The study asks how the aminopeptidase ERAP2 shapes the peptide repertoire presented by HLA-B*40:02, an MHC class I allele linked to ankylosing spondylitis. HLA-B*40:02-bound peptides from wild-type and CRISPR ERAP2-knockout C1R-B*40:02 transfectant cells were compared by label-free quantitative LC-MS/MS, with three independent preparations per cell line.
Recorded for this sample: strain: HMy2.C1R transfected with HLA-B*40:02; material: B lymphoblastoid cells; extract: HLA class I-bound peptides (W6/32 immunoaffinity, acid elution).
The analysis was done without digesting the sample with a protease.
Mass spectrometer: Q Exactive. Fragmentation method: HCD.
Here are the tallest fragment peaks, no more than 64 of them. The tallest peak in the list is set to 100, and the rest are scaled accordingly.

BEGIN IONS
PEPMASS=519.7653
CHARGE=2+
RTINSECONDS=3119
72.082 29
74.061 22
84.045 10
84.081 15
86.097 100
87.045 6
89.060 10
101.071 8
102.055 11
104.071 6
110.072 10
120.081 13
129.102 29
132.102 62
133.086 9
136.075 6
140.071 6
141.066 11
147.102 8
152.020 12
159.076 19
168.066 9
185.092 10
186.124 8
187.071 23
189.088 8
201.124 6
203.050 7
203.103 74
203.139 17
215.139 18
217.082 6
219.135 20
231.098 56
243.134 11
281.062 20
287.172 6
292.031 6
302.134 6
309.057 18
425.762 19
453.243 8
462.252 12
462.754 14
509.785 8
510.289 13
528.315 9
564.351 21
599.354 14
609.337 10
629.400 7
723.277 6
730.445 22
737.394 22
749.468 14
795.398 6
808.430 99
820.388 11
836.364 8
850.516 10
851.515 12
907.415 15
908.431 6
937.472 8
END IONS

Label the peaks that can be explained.
132.102 is y1, 219.135 is y2, 453.243 is y4, 609.337 is y5, 737.394 is y6, 808.430 is y7, 937.472 is y8, 231.098 is b2, 302.134 is b3, 820.388 is b7, 907.415 is b8, 201.124 is y2-H2O, 74.061 is a1, 203.103 is a2, 84.045 is immonium E-H2O, 86.097 is immonium L/I, 101.071 is immonium Q, 102.055 is immonium E, 120.081 is immonium F

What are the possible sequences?
TEAQRFSSL
Probability: 99%

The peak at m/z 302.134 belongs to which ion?
m/z 302.134 = b3; the first 3 residues (TEA), charge 1+.

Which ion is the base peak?
m/z 86.097 is labelled immonium L/I, which refers to the immonium ion of leucine or isoleucine.